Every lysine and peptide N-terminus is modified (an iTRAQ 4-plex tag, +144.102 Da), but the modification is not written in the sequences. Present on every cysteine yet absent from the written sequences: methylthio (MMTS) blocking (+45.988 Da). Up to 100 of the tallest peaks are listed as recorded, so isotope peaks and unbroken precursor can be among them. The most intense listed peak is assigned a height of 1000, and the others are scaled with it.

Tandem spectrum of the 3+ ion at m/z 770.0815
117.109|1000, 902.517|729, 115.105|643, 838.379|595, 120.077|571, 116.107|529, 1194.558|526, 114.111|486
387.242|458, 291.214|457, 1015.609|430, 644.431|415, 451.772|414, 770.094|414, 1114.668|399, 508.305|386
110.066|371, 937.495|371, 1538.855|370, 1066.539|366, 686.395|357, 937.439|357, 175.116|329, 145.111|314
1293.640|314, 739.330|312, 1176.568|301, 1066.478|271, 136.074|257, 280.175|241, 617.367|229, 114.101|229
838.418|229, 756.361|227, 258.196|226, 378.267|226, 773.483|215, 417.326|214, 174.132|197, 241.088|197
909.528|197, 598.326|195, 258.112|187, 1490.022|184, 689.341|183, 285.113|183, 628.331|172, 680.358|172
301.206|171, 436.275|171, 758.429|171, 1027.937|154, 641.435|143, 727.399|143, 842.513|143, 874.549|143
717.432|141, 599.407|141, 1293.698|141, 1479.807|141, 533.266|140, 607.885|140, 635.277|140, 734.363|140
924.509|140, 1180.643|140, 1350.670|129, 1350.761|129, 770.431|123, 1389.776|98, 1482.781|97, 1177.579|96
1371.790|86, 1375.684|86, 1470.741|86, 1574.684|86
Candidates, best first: {"KINEEIVQEVVNMGFDR": "near certain, 99%"}
Mods: only the fixed ones | Matched intensity: 47% | Cleavages seen: 10 of 16 | Measured neutral mass: 2307.223 Da | Order not fixed by the main ion series: K1-N3, N12-D16
Labelled peaks: reporter ion 114.10, reporter ion 114.11, reporter ion 115.11, reporter ion 116.11, reporter ion 117.11, y1 175.12, b4²⁺ 387.24, b6²⁺ 508.31, b3 644.43, b9²⁺ 686.40, b10-NH3²⁺ 727.40, y6 739.33, b4 773.48, y7 838.38, b5 902.52, y8 937.44, b6 1015.61, y9 1066.48, b7 1114.67, y10-H2O 1176.57, y10-H2O M+1 1177.58, y10 1194.56, y11 1293.64, b9 1371.79

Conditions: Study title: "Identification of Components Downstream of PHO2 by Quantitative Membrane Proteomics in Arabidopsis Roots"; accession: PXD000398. The sample analysed here came from Arabidopsis thaliana. Sample details: material: root; fraction: SCX fraction 48. The peptides come from proteins digested with trypsin. The measurements were made on TripleTOF 5600.